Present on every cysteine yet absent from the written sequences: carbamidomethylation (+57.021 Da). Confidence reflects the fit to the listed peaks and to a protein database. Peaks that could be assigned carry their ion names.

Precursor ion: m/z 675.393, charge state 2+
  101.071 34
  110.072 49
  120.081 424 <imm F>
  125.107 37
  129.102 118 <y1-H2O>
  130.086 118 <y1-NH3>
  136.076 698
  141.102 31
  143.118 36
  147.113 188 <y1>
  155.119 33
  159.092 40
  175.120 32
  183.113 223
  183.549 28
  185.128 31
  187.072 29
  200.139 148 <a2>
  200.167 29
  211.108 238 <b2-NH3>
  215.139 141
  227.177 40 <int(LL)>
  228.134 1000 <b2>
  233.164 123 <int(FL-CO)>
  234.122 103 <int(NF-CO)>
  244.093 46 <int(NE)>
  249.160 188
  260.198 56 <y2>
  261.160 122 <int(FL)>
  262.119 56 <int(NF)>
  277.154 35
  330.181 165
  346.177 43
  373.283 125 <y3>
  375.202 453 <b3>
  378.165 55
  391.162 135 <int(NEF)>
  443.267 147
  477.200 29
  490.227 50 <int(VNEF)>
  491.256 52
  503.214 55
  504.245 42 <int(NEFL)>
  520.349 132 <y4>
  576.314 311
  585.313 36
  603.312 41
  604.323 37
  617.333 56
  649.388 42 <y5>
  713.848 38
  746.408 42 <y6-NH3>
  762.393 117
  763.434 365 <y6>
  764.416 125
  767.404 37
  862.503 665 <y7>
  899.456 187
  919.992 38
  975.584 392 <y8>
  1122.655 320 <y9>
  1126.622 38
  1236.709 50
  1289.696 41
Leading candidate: LNFLVNEFLLK
Estimated probability: 0.99
PTMs: none | Elemental formula: C66H104N14O16 | Calculated monoisotopic mass: 1348.7755 Da | Matched intensity: 62% | Bonds covered: 9 of 10 | Protein: RAB11-binding protein RELCH (RELCH, Q9P260)

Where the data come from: The biological source of the sample is Homo sapiens. Experimental condition: run type: fraction series; strain: MHCC97H; material: cells; health: hepatocellular carcinoma; method: Q Exactive, data-dependent LC-MS/MS; fraction: fraction 20. Ion dissociation was performed by HCD.